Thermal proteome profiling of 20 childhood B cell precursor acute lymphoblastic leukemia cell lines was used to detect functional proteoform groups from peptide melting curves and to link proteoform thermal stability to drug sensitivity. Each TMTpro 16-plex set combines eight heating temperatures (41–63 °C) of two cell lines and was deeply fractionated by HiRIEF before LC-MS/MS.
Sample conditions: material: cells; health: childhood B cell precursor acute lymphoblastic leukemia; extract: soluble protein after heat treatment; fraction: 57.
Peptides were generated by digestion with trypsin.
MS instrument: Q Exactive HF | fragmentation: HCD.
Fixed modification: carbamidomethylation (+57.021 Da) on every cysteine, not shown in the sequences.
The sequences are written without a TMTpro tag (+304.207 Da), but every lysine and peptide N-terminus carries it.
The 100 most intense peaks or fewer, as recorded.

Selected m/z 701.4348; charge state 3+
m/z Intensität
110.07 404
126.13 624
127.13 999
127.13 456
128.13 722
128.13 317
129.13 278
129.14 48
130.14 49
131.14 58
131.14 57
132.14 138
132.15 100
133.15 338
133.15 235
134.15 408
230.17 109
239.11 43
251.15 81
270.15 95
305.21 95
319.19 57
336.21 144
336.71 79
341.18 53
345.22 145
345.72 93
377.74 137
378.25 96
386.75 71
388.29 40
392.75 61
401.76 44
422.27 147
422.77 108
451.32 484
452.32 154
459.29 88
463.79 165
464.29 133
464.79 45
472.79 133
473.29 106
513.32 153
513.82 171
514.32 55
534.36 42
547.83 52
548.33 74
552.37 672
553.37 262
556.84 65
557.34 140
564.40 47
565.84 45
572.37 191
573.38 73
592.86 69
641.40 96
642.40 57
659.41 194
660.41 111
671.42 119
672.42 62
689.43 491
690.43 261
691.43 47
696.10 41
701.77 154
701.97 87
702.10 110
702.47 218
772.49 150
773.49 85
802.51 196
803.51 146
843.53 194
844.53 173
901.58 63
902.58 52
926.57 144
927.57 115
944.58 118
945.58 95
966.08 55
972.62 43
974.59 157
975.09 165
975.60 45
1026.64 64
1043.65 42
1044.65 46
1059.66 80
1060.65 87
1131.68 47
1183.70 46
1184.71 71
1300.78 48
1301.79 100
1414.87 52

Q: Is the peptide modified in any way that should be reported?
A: No.

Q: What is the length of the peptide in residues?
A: 15 residues long.

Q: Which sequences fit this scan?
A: PGISLATVSAVLHTK
Confidence: very strong, 99%
Alternative assignments: n/a

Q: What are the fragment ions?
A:
mz,ion
110.07,imm. H
126.13,tag reporter
127.13,tag reporter
127.13,tag reporter
128.13,tag reporter
128.13,tag reporter
129.13,tag reporter
129.14,tag reporter
130.14,tag reporter
131.14,tag reporter
131.14,tag reporter
132.14,tag reporter
132.15,tag reporter
133.15,tag reporter
133.15,tag reporter
134.15,tag reporter
239.11,int(HT)
251.15,int(LH)
305.21,cleaved tag
336.21,y3-H2O 2+
336.71,y3-H2O 2+ M+1
345.22,y3 2+
345.72,y3 2+ M+1
392.75,y4-H2O 2+
401.76,y4 2+
451.32,y1
452.32,y1 M+1
459.29,b2
534.36,y2-H2O
552.37,y2
553.37,y2 M+1
572.37,b3
573.38,b3 M+1
641.40,b4-H2O
642.40,b4-H2O M+1
659.41,b4
660.41,b4 M+1
671.42,y3-H2O
672.42,y3-H2O M+1
689.43,y3
690.43,y3 M+1
691.43,y3 M+2
772.49,b5
773.49,b5 M+1
802.51,y4
803.51,y4 M+1
843.53,b6
844.53,b6 M+1
901.58,y5
902.58,y5 M+1
926.57,b7-H2O
927.57,b7-H2O M+1
944.58,b7
945.58,b7 M+1
972.62,y6
1043.65,b8
1044.65,b8 M+1
1059.66,y7
1060.65,y7 M+1
1183.70,b10-H2O
1300.78,b11

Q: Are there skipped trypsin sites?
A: It has none.

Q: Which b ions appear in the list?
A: b2, b3, b4, b5, b6, b7, b8 and b11.

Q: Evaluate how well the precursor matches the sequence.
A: The calculated m/z is 701.4325, so the error is +3.3 ppm.

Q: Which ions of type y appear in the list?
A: y1, y2, y3, y4, y5, y6 and y7.